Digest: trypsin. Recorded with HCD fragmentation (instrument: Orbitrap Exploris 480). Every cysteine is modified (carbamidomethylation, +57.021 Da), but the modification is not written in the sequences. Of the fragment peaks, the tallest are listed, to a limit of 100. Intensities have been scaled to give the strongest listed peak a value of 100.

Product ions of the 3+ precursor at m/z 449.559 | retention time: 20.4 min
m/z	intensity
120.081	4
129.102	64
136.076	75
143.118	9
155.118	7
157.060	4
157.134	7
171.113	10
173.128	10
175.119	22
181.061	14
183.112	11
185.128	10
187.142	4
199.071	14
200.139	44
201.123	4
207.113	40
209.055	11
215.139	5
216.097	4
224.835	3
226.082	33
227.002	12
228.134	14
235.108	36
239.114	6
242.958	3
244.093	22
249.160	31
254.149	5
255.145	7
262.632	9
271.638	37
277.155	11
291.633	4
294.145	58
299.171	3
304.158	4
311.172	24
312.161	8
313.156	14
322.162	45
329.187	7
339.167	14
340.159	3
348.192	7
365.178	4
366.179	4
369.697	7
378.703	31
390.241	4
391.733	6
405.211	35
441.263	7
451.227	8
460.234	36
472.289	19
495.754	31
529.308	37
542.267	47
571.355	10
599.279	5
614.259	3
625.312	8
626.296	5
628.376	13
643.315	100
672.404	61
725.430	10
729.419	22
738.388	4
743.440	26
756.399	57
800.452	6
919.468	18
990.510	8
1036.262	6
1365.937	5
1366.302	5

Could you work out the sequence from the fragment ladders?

The neutral mass is 1345.655 Da for the 3+ precursor at m/z 449.559.

Series: y; read from: C-terminus; start: water plus a proton (19.018):
y1 175.119: +156.101 = R
y2 304.158: +129.039 = E
y3 405.211: +101.053 = T
y4 542.267: +137.056 = H
y5 643.315: +101.048 = T
y6 756.399: +113.084 = L/I
y7 919.468: +163.069 = Y
What remains between the final y ion and the whole peptide (MH+)? 427.19 = a stretch that the mass alone does not identify

Combined: {427.19}YLTHTER. These steps give only the mass of each gap. L is written for L/I.

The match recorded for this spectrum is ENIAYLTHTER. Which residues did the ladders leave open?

427.19: ENIA, 427.207 by calculation
Calculated mass 1345.663 Da; observed 1345.655 Da.

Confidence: highly likely, 90%
Identified fragments: 643.32 y5, 136.08 immonium Y, 756.40 y6, 542.27 y4, 322.16 y5^2, 200.14 internal NI-28, 207.11 internal AY-28, 271.64 y4^2, 235.11 internal AY, 460.23 y7^2, 405.21 y3, 226.08 b2-18, 249.16 internal YL-28, 378.70 y6^2, 495.75 y8^2, 244.09 b2, 175.12 y1, 919.47 y7, 313.16 y5-18^2, 339.17 b3-18, 228.13 internal NI, 277.16 internal YL, 185.13 internal IA, 262.63 y4-18^2, 451.23 y7-18^2, 369.70 y6-18^2, 348.19 internal IAY, 157.13 internal IA-28, 239.11 internal TH, 215.14 internal LT, 738.39 y6-18, 216.10 a2, 304.16 y2, 187.14 internal LT-28, 299.17 internal NIA, 340.16 internal THT